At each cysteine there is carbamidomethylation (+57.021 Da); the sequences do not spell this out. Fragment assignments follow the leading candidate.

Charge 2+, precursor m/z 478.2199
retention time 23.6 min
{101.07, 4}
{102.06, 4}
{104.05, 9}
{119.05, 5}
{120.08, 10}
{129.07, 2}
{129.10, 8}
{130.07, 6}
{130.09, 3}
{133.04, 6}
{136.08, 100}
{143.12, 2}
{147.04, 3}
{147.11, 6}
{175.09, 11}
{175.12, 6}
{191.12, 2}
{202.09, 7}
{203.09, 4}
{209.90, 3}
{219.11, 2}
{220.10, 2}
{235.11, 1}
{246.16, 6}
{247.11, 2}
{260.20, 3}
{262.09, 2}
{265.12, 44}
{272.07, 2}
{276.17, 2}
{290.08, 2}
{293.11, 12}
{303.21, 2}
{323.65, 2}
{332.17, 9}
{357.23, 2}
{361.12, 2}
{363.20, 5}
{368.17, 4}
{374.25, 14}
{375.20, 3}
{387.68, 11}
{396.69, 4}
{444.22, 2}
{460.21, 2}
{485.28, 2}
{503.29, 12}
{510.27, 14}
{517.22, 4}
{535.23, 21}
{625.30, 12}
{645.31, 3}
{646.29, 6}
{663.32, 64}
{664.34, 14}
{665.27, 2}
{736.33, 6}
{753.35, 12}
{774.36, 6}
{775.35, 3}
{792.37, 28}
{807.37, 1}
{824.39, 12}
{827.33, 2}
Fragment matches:
101.07  Imm-Q
104.05  Imm-M
120.08  Imm-F
175.09  a2
175.12  y1
203.09  b2
276.17  y2
363.20  y3
368.17  y6-H2O++
510.27  y4
625.30  y5
736.33  y6-NH3
753.35  y6
807.37  y7-NH3
824.39  y7
Candidate: MAQDFSTR [99%]
Modifications: none
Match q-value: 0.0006
From protein: DNA gyrase subunit A (gyrA, Q18C90)
Protein positions: 91-98
Taxon: Clostridioides difficile
Measured neutral mass: 954.425 Da

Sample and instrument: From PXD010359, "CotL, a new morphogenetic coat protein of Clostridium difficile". The material is from Clostridioides difficile 630. Conditions of this sample: strain: 630; material: spores; extract: total spore proteins, urea 8 M. The peptides result from digestion with trypsin. Acquisition: HCD on Q Exactive HF.